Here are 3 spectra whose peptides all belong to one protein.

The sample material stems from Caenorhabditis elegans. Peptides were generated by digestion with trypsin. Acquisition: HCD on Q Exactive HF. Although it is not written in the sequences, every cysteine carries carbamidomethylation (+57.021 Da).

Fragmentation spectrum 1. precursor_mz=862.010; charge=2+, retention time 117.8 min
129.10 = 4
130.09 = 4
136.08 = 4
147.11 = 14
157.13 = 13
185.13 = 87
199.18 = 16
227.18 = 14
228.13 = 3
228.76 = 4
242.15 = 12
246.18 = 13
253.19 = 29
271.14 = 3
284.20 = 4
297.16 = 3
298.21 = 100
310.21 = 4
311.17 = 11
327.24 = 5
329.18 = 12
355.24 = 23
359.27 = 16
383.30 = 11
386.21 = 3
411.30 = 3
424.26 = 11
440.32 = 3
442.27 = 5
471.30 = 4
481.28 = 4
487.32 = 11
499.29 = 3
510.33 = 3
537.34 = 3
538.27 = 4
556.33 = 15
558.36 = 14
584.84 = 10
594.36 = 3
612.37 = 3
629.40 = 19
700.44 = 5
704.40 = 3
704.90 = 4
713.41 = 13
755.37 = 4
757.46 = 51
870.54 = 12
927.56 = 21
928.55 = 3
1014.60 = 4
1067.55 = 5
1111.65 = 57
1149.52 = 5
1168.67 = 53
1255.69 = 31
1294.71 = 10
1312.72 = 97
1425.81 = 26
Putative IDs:
1) IAIIGSGPSGLGAAAQLVK, probability 99%
What each peak is: 147.11 -> y1, 246.18 -> y2, 359.27 -> y3, 487.32 -> y4, 558.36 -> y5, 629.40 -> y6, 700.44 -> y7, 757.46 -> y8, 870.54 -> y9, 927.56 -> y10, 1014.60 -> y11, 1111.65 -> y12, 556.33 -> y12^2+, 1168.67 -> y13, 584.84 -> y13^2+, 1255.69 -> y14, 1312.72 -> y15, 1425.81 -> y16, 713.41 -> y16^2+, 185.13 -> b2, 298.21 -> b3, 411.30 -> b4, 612.37 -> b7, 129.10 -> y1-H2O, 130.09 -> y1-NH3, 499.29 -> y11-NH3^2+, 1294.71 -> y15-H2O, 704.40 -> y16-H2O^2+, 537.34 -> b6-H2O, 594.36 -> b7-H2O, 157.13 -> a2, 383.30 -> a4, 199.18 -> II-CO internal, 227.18 -> II internal, 228.13 -> GLG internal, 242.15 -> QL internal, 271.14 -> AAQ internal, 284.20 -> IIG internal, 355.24 -> AIIG internal, 704.90 -> y16-H2O^2+ iso1

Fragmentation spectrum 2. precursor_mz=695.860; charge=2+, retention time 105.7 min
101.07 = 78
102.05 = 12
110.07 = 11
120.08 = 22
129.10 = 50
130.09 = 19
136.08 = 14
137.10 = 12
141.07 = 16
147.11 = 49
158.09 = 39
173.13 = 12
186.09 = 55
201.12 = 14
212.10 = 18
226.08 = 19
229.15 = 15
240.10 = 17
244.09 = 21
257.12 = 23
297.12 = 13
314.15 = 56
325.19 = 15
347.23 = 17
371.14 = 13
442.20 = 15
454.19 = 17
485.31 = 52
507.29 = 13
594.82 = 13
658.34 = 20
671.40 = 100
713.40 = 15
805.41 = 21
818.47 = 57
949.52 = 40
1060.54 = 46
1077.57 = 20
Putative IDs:
1) NAQQMFPNISIK, probability 99%
What each peak is: 147.11 -> y1, 347.23 -> y3, 671.40 -> y6, 818.47 -> y7, 949.52 -> y8, 1077.57 -> y9, 186.09 -> b2, 314.15 -> b3, 442.20 -> b4, 129.10 -> y1-H2O, 130.09 -> y1-NH3, 1060.54 -> y9-NH3, 297.12 -> b3-NH3, 158.09 -> a2, 173.13 -> IS-CO internal, 201.12 -> IS internal, 212.10 -> PN internal, 257.12 -> QQ internal, 325.19 -> PNI internal, 101.07 -> Q immonium, 120.08 -> F immonium

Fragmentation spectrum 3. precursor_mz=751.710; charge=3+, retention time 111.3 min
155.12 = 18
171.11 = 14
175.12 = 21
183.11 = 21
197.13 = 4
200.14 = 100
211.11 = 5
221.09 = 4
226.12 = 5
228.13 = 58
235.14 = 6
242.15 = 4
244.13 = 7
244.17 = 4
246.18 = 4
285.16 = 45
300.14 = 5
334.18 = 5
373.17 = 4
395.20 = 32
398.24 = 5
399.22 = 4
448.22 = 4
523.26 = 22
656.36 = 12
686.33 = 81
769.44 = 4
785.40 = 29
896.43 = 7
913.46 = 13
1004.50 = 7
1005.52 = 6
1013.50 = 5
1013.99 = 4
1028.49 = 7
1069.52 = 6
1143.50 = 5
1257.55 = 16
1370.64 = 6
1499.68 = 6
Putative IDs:
1) NLGLLDKELNDDQVYQGYR, probability 99%
What each peak is: 175.12 -> y1, 395.20 -> y3, 523.26 -> y4, 686.33 -> y5, 785.40 -> y6, 913.46 -> y7, 1028.49 -> y8, 1143.50 -> y9, 1257.55 -> y10, 1370.64 -> y11, 1499.68 -> y12, 1013.50 -> y17^2+, 228.13 -> b2, 285.16 -> b3, 398.24 -> b4, 896.43 -> y7-NH3, 1004.50 -> y17-H2O^2+, 211.11 -> b2-NH3, 200.14 -> a2, 171.11 -> LG internal, 221.09 -> GY internal, 244.13 -> DK internal, 373.17 -> DKE internal, 399.22 -> GLLD internal, 448.22 -> VYQG internal

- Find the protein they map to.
  glutamate synthase (NADH) (CELE_W07E11.1, K8F7V7).